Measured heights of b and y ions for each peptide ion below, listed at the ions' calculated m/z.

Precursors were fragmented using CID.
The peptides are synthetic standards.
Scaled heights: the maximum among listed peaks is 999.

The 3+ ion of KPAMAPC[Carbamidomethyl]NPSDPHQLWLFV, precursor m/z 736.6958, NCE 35
226.155 4 b(2)+
250.138 1 b(5)++
265.155 76 y(2)+
297.192 2 b(3)+
378.239 15 y(3)+
428.233 13 b(4)+
435.702 6 b(8)++
484.228 3 b(9)++
499.270 24 b(5)+
520.290 10 y(8)++
527.744 8 b(10)++
564.318 17 y(4)+
577.803 8 y(9)++
585.258 41 b(11)++
596.323 7 b(6)+
621.319 11 y(10)++
633.784 22 b(12)++
669.846 39 y(11)++
677.402 13 y(5)+
702.313 27 b(13)++
726.867 3 y(12)++
756.353 7 b(7)+
766.343 9 b(14)++
805.461 3 y(6)+
822.885 69 b(15)++
855.409 17 y(14)++
870.396 23 b(8)+
890.927 10 y(15)++
915.924 223 b(16)++
942.520 8 y(7)+
956.448 5 y(16)++
967.449 4 b(9)+
972.466 999 b(17)++
1039.572 23 y(8)+
1040.493 18 y(18)++
1046.001 234 b(18)++
1054.481 5 b(10)+
1154.599 8 y(9)+
1169.508 12 b(11)+
1241.631 3 y(10)+
1338.684 4 y(11)+
1403.620 1 b(13)+
1452.727 1 y(12)+

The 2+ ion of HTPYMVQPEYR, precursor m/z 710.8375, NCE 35
239.114 170 b(2)+
315.639 4 b(5)++
336.167 6 b(3)+
338.182 103 y(2)+
365.173 4 b(6)++
396.206 1 y(6)++
429.202 16 b(7)++
467.225 11 y(3)+
499.230 2 b(4)+
542.250 8 b(9)++
543.258 81 y(8)++
564.278 85 y(4)+
591.784 96 y(9)++
623.782 20 b(10)++
630.270 23 b(5)+
642.308 137 y(10)++
692.336 632 y(5)+
729.339 18 b(6)+
791.405 51 y(6)+
857.397 40 b(7)+
922.445 34 y(7)+
954.450 12 b(8)+
1083.493 51 b(9)+
1085.508 14 y(8)+
1182.561 999 y(9)+
1246.556 13 b(10)+
1283.609 35 y(10)+

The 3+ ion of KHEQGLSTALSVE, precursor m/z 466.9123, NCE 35
148.060 77 y(1)+
198.106 1 b(3)++
247.129 18 y(2)+
262.135 1 b(4)++
266.161 1 b(2)+
290.646 1 b(5)++
334.161 8 y(3)+
347.188 1 b(6)++
390.704 1 b(7)++
395.204 2 b(3)+
441.227 2 b(8)++
447.245 8 y(4)+
476.746 4 b(9)++
518.282 1 y(5)+
523.262 1 b(4)+
533.288 47 b(10)++
576.804 70 b(11)++
580.284 2 b(5)+
619.330 4 y(6)+
626.338 999 b(12)++
635.817 8 y(12)++
693.368 1 b(6)+
706.362 1 y(7)+
780.400 1 b(7)+
819.446 1 y(8)+
881.448 1 b(8)+
952.485 1 b(9)+
1004.526 1 y(10)+
1065.569 1 b(10)+
1152.601 1 b(11)+

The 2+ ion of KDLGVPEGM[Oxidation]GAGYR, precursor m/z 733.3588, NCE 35
244.129 75 b(2)+
338.182 3 y(2)+
357.213 49 b(3)+
364.163 2 y(7)++
370.203 2 b(7)++
395.204 12 y(3)+
398.714 4 b(8)++
414.235 12 b(4)+
466.241 5 y(4)+
472.231 2 b(9)++
477.211 52 y(9)++
513.303 373 b(5)+
523.262 19 y(5)+
526.745 4 y(10)++
536.261 1 b(11)++
610.356 9 b(6)+
611.798 12 y(12)++
646.303 4 b(13)++
669.311 25 y(13)++
670.298 9 y(6)+
727.319 23 y(7)+
739.398 11 b(7)+
796.420 4 b(8)+
856.362 14 y(8)+
943.455 6 b(9)+
953.415 999 y(9)+
1000.477 2 b(10)+
1052.483 26 y(10)+
1071.514 7 b(11)+
1109.504 60 y(11)+
1128.535 3 b(12)+
1222.589 55 y(12)+
1291.599 10 b(13)+
1337.615 47 y(13)+

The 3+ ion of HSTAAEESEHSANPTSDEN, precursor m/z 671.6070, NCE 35
225.098 44 b(2)+
262.103 51 y(2)+
363.656 14 b(7)++
377.130 89 y(3)+
397.183 27 b(4)+
464.162 143 y(4)+
471.694 6 b(9)++
536.221 67 y(10)++
565.210 25 y(5)+
583.739 29 b(11)++
597.263 44 b(6)+
644.258 157 y(12)++
662.263 999 y(6)+
708.779 24 y(13)++
724.805 158 b(14)++
726.305 30 b(7)+
775.329 477 b(15)++
808.819 8 y(15)++
813.337 16 b(8)+
818.845 334 b(16)++
876.359 286 b(17)++
894.861 19 y(17)++
934.375 23 y(9)+
942.380 448 b(9)+
1079.439 6 b(10)+
1237.508 8 b(12)+
1351.551 18 b(13)+

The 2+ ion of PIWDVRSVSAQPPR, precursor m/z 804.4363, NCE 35
272.172 6 y(2)+
369.224 68 y(3)+
397.223 11 b(3)+
421.230 2 y(8)++
477.264 2 b(8)++
497.283 21 y(4)+
499.281 27 y(9)++
512.250 52 b(4)+
520.780 2 b(9)++
548.815 999 y(10)++
556.298 4 b(10)++
568.320 32 y(5)+
606.328 24 y(11)++
611.319 21 b(5)+
620.328 9 b(11)++
655.352 88 y(6)+
668.854 11 b(12)++
699.368 42 y(12)++
717.380 7 b(13)++
754.421 57 y(7)+
755.910 28 y(13)++
767.420 55 b(6)+
841.453 183 y(8)+
854.452 12 b(7)+
953.520 13 b(8)+
997.554 6 y(9)+
1040.552 13 b(9)+
1096.622 23 y(10)+
1111.589 31 b(10)+
1211.649 39 y(11)+
1239.648 193 b(11)+
1336.701 3 b(12)+
1397.728 4 y(12)+
1433.754 10 b(13)+
1510.812 1 y(13)+

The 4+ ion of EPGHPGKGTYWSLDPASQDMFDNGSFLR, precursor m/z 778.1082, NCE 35
218.139 3 y(3)++
227.103 6 b(2)+
235.122 5 b(7)+++
254.129 6 b(8)+++
284.124 8 b(3)+
288.132 108 b(6)++
288.203 108 y(2)+
290.166 1 y(5)++
342.166 4 b(10)+++
347.188 23 y(6)++
352.180 14 b(7)++
404.193 12 b(11)+++
404.701 12 y(7)++
421.183 13 b(4)+
431.214 8 b(9)++
435.271 279 y(3)+
478.235 195 y(8)++
509.241 26 b(14)+++
512.746 26 b(10)++
518.236 16 b(5)+
522.303 195 y(4)+
541.591 38 b(15)+++
543.755 107 y(9)++
565.271 25 b(16)+++
575.257 23 b(6)+
579.325 418 y(5)+
594.281 61 b(17)+++
601.269 97 y(10)++
605.786 31 b(11)++
649.302 32 b(12)++
665.298 157 y(11)++
675.310 494 b(19)+++
693.368 406 y(6)+
708.814 148 y(12)++
718.990 467 b(20)+++
744.333 84 y(13)++
760.374 466 b(8)+
763.357 439 b(14)++
768.013 505 b(21)+++
808.395 859 y(7)+
845.725 91 y(22)+++
847.402 303 b(16)++
850.373 27 y(15)++
861.421 30 b(9)+
863.376 156 b(24)+++
864.732 198 y(23)+++
892.387 360 b(25)+++
897.083 37 y(24)+++
941.410 282 b(26)+++
950.431 29 y(17)++
955.463 999 y(8)+
961.777 43 y(26)+++
979.105 366 b(27)+++
1024.485 58 b(10)+
1043.470 26 y(18)++
1077.981 635 b(20)++
1086.504 200 y(9)+
1125.002 34 y(19)++
1151.515 60 b(21)++
1175.526 4 y(20)++
1201.531 137 y(10)+
1209.029 30 b(22)++
1210.564 21 b(11)+
1294.561 5 b(24)++
1296.595 8 y(23)++
1297.596 5 b(12)+
1329.589 22 y(11)+
1338.077 1 b(25)++
1410.680 4 b(13)+
1411.611 10 b(26)++
1416.621 2 y(12)+
1490.688 4 y(27)++
1699.738 1 y(15)+

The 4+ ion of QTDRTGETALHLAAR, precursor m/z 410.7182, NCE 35
159.100 9 y(3)++
175.119 57 y(1)+
215.642 79 y(4)++
227.478 4 y(6)+++
230.114 27 b(2)+
246.156 81 y(2)+
251.124 50 b(4)++
251.157 50 y(7)+++
284.172 432 y(5)++
284.840 221 y(8)+++
301.648 3 b(5)++
317.193 648 y(3)+
327.854 34 y(9)+++
330.159 8 b(6)++
340.714 260 y(6)++
345.140 11 b(3)+
346.861 13 y(10)+++
376.232 218 y(7)++
380.544 36 y(11)+++
394.680 12 b(7)++
404.199 8 b(11)+++
426.756 999 y(8)++
430.277 936 y(4)+
432.577 193 y(12)+++
441.893 35 b(12)+++
445.204 8 b(8)++
470.920 252 y(13)+++
489.251 36 b(14)+++
491.277 381 y(9)++
501.242 4 b(4)+
504.602 207 y(14)+++
519.788 164 y(10)++
537.265 25 b(10)++
567.336 146 y(5)+
570.312 68 y(11)++
602.289 1 b(5)+
605.794 9 b(11)++
648.363 1 y(12)++
659.311 1 b(6)+
662.336 3 b(12)++
680.420 16 y(6)+
697.855 1 b(13)++
705.876 1 y(13)++
733.373 1 b(14)++
751.457 5 y(7)+
756.400 1 y(14)++
788.353 1 b(7)+
852.505 2 y(8)+
960.438 2 b(9)+
981.548 1 y(9)+
1038.569 1 y(10)+

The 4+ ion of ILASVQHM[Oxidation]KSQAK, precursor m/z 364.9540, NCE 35
147.113 1 y(1)+
217.124 1 y(4)++
218.150 1 y(2)+
227.175 77 b(2)+
281.171 1 y(5)++
282.481 3 y(7)+++
298.213 4 b(3)+
325.168 2 y(8)+++
342.192 6 b(9)+++
346.208 1 y(3)+
354.689 11 y(6)++
358.190 3 y(9)+++
371.202 23 b(10)+++
385.245 1 b(4)+
387.201 42 y(10)+++
410.880 999 y(11)+++
423.219 20 y(7)++
433.241 4 y(4)+
437.568 1 b(12)+++
448.575 342 y(12)+++
448.737 342 b(8)++
484.313 1 b(5)+
487.248 16 y(8)++
536.782 38 y(9)++
556.300 3 b(10)++
561.336 1 y(5)+
580.298 83 y(10)++
612.372 1 b(6)+
615.817 15 y(11)++
620.329 1 b(11)++
708.371 1 y(6)+
845.430 1 y(7)+
973.488 1 y(8)+
1024.561 1 b(9)+

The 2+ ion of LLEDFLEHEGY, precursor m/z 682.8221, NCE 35
182.081 1 y(1)+
227.175 266 b(2)+
239.103 76 y(2)+
317.627 3 y(5)++
356.218 108 b(3)+
368.145 38 y(3)+
374.169 39 y(6)++
447.703 13 y(7)++
471.245 151 b(4)+
499.253 17 b(8)++
505.204 552 y(4)+
505.217 552 y(8)++
563.774 85 b(9)++
569.738 153 y(9)++
592.285 390 b(10)++
618.313 212 b(5)+
626.280 107 y(10)++
634.247 498 y(5)+
731.397 240 b(6)+
747.331 504 y(6)+
860.440 192 b(7)+
894.399 306 y(7)+
997.499 151 b(8)+
1009.426 531 y(8)+
1126.542 149 b(9)+
1138.469 999 y(9)+
1183.563 242 b(10)+
1251.553 62 y(10)+

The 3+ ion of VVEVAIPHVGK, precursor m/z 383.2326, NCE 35
147.113 8 y(1)+
199.144 251 b(2)+
204.134 9 y(2)+
220.634 4 y(4)++
269.161 46 y(5)++
303.203 13 y(3)+
325.703 46 y(6)++
328.187 46 b(3)+
361.221 78 y(7)++
410.756 122 y(8)++
423.248 6 b(8)++
427.255 20 b(4)+
440.262 6 y(4)+
475.277 999 y(9)++
498.292 32 b(5)+
501.293 12 b(10)++
524.811 158 y(10)++
537.314 279 y(5)+
611.376 6 b(6)+
650.398 11 y(6)+
721.436 55 y(7)+
820.504 2 y(8)+
845.488 2 b(8)+

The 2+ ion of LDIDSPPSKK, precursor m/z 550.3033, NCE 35
229.118 248 b(2)+
275.208 14 y(2)+
278.676 3 y(5)++
322.192 113 y(6)++
342.202 61 b(3)+
362.240 36 y(3)+
379.706 13 y(7)++
436.248 999 y(8)++
457.229 424 b(4)+
459.293 98 y(4)+
477.251 5 b(9)++
493.761 300 y(9)++
544.261 55 b(5)+
556.345 249 y(5)+
641.314 13 b(6)+
643.377 961 y(6)+
738.367 17 b(7)+
758.404 606 y(7)+
825.399 43 b(8)+
871.488 298 y(8)+
953.494 74 b(9)+
986.515 54 y(9)+

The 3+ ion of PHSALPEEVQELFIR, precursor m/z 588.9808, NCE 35
175.119 57 y(1)+
197.098 4 b(4)++
218.139 2 y(3)++
235.119 15 b(2)+
288.203 165 y(2)+
302.166 20 b(6)++
322.151 8 b(3)+
339.203 15 y(5)++
366.687 35 b(7)++
393.188 17 b(4)+
403.232 119 y(6)++
431.209 325 b(8)++
435.271 589 y(3)+
452.766 198 y(7)++
480.743 539 b(9)++
506.272 343 b(5)+
517.287 73 y(8)++
544.772 633 b(10)++
548.355 331 y(4)+
581.809 4 y(9)++
603.325 17 b(6)+
609.293 389 b(11)++
630.335 367 y(10)++
665.836 999 b(12)++
677.398 495 y(5)+
686.877 20 y(11)++
722.396 17 y(12)++
732.367 86 b(7)+
739.370 450 b(13)++
765.912 20 y(13)++
795.912 551 b(14)++
805.457 535 y(6)+
834.441 9 y(14)++
861.410 302 b(8)+
904.525 73 y(7)+
960.479 145 b(9)+
1033.568 22 y(8)+
1088.537 21 b(10)+
1162.610 3 y(9)+
1217.580 3 b(11)+
1259.663 1 y(10)+
1330.664 1 b(12)+
1443.784 1 y(12)+